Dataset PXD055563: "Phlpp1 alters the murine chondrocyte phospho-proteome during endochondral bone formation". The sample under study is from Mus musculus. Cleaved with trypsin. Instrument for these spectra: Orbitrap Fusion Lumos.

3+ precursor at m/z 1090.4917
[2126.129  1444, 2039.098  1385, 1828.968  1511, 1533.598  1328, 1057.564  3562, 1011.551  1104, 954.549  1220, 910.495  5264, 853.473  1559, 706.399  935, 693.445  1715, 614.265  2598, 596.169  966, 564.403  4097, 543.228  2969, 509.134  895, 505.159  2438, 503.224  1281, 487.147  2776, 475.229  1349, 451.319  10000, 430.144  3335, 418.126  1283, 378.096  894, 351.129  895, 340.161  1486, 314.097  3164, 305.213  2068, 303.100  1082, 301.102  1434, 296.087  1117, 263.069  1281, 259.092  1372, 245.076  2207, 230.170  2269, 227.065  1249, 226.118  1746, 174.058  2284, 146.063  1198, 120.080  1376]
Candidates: {"(ac)-MEDSMDM(ox)DMSPLRPQNYLFGC(cam)ELK(tmtpro)": 0.50, "(ac)-MEDSMDMDM(ox)SPLRPQNYLFGC(cam)ELK(tmtpro)": 0.30, "(ac)-MEDSM(ox)DMDMSPLRPQNYLFGC(cam)ELK(tmtpro)": 0.15}
Source protein: Nucleophosmin (Npm1, Q61937); Residues: 1-24; Species: Mus musculus
What each peak is for the leading candidate:
451.319	y1+
910.495	y5+
564.403	y2+
1057.564	y6+
487.147	b4-H2O+
505.159	b4+
174.058	b1+
245.076	internal ED
305.213	tag ion
226.118	internal PQ
693.445	y3+
853.473	y4+
1828.968	y12+
340.161	internal PQN
2126.129	y15+
2039.098	y14+
120.080	imm F
1533.598	b13-CH4SO+
418.126	b3+
263.069	internal DM(ox)
503.224	internal PQNY
227.065	internal ED-H2O
146.063	a1+
303.100	b2+
706.399	internal PLRPQN
509.134	internal MDM(ox)D
378.096	internal DM(ox)D